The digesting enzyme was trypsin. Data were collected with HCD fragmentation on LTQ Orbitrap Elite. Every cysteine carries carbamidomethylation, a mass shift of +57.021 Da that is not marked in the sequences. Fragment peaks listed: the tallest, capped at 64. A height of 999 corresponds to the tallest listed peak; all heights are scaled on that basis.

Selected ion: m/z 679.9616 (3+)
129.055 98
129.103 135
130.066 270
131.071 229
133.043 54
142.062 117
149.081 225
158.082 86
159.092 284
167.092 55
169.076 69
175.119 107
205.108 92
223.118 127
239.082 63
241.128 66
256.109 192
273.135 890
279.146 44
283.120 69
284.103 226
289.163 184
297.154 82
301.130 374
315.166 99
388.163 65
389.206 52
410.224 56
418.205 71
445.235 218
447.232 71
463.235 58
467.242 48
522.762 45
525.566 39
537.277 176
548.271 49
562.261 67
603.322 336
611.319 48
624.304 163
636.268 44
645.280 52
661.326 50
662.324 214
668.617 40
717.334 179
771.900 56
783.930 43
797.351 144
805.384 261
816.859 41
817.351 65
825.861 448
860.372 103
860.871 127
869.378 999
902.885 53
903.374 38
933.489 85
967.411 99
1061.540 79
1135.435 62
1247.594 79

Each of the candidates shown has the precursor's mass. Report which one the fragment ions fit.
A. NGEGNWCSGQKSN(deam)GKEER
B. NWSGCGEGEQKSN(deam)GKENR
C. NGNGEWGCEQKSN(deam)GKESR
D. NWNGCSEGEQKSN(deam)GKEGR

Option B, NWSGCGEGEQKSN(deam)GKENR.

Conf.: near certain
Fragment matches:
ion	m/z
y(1)	175.119
y(2)	289.163
y(3)	418.205
y(5)	603.322
y(7)	805.384
y(8) 2+	467.242
y(9)	1061.540
y(11)	1247.594
y(11) 2+	624.304
y(13) 2+	717.334
y(14) 2+	797.351
y(15) 2+	825.861
y(16) 2+	869.378
b(2)	301.130
b(3)	388.163
y(9)-NH3 2+	522.762
y(15)-H2O 2+	816.859
y(15)-NH3 2+	817.351
y(16)-H2O 2+	860.372
y(16)-NH3 2+	860.871
b(2)-H2O	283.120
b(2)-NH3	284.103
a(2)	273.135
GKE-H2O internal	297.154
GKE internal	315.166
C(cam) immonium	133.043
W immonium	159.092